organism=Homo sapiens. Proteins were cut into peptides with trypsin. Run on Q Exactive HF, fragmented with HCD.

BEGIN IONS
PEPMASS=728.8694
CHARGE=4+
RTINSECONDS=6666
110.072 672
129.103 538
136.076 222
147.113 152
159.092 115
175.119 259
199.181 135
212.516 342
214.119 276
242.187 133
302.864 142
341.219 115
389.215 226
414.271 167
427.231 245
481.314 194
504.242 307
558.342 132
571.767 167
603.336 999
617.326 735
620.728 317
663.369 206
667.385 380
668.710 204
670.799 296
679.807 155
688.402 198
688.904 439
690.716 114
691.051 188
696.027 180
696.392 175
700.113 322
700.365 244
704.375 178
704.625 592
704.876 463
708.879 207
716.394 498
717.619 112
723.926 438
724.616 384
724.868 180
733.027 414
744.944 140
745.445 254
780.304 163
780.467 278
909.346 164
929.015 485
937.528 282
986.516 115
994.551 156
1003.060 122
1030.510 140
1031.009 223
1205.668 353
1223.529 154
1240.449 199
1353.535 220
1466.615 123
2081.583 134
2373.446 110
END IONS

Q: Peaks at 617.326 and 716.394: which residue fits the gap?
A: The match is valine (V): gap 99.068, residue mass 99.068.

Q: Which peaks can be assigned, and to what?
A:
y1: 175.119
y3: 389.215
y4: 504.242
y5: 617.326
y6: 716.394
y7²⁺: 427.231
y11: 1205.668
y11²⁺: 603.336
y12²⁺: 667.385
y13²⁺: 723.926
y14²⁺: 780.467
y15³⁺: 558.342
y18³⁺: 668.710
y24⁴⁺: 700.113
b6: 780.304
b7: 909.346
b10: 1240.449
b10²⁺: 620.728
b11: 1353.535
b12: 1466.615
b18²⁺: 1030.510
b19³⁺: 733.027
p-H3PO4⁴⁺: 704.375
p-NH3⁴⁺: 724.616
int(LK): 242.187
imm. H: 110.072
y24⁴⁺ isotope: 700.365
p-NH3⁴⁺ isotope: 724.868
b18²⁺ isotope: 1031.009

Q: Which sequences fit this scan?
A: DNRS[Phospho]QVETDDLILKPGVVHVIDVDR (very strong)